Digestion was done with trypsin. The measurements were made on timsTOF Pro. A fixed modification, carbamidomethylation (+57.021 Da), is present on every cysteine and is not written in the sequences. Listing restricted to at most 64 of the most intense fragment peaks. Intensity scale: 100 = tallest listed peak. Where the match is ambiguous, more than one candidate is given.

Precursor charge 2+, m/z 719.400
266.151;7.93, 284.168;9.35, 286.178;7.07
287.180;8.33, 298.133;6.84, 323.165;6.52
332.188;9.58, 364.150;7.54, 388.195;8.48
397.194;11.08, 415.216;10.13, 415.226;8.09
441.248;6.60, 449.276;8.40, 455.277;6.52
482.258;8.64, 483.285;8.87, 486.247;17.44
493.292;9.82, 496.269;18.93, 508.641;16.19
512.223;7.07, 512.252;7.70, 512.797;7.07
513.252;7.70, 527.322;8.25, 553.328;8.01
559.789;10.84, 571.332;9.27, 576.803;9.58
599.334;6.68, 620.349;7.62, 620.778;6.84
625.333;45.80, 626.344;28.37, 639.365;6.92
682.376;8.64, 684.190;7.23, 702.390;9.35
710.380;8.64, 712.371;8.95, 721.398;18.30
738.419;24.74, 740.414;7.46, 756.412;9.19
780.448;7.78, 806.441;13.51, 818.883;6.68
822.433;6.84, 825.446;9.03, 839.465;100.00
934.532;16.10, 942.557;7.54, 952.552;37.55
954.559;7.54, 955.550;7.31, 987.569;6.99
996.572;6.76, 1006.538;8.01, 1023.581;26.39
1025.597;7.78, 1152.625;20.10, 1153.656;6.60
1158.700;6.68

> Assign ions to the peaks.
[(284.168, "y2"), (512.252, "y4"), (625.333, "y5"), (738.419, "y6"), (839.465, "y7"), (952.552, "y8"), (1023.581, "y9"), (1152.625, "y10"), (626.344, "y11^2+"), (286.178, "b3"), (415.216, "b4"), (486.247, "b5"), (599.334, "b6"), (721.398, "y6-17"), (822.433, "y7-17"), (934.532, "y8-18"), (682.376, "b7-18"), (710.380, "parent-18^2+")]

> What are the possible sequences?
SVVEALTLLNNHK (99%)